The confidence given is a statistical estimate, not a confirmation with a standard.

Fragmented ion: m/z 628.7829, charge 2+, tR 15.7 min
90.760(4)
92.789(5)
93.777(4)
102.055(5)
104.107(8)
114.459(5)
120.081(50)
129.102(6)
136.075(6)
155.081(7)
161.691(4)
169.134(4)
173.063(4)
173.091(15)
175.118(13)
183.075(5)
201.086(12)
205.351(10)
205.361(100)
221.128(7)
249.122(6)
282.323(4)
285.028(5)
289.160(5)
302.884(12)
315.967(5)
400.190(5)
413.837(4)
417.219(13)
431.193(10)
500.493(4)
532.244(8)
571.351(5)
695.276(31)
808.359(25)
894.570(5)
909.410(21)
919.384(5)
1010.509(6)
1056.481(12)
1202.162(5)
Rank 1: EAFTIM[+31.9898]DQNR (high, 90%)
Modified residues: dioxidation on M6
Backbone bonds with an ion: 8 of 9
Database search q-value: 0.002
Measured neutral mass: 1255.551 Da
Order not fixed by the main ion series: E1-A2
Annotated peaks: 102.055: a1, 120.081: imm F, 173.091: a2, 175.118: y1, 183.075: b2-H2O, 201.086: b2, 221.128: internal FT-CO, 249.122: internal FT, 289.160: y2, 400.190: y3-NH3, 417.219: y3, 431.193: b4-H2O, 532.244: y4, 695.276: y5, 808.359: y6, 909.410: y7, 1056.481: y8

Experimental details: Material from Mus musculus was analysed. Enzymatic digestion was performed using trypsin. MS/MS on Q Exactive, fragmentation by HCD.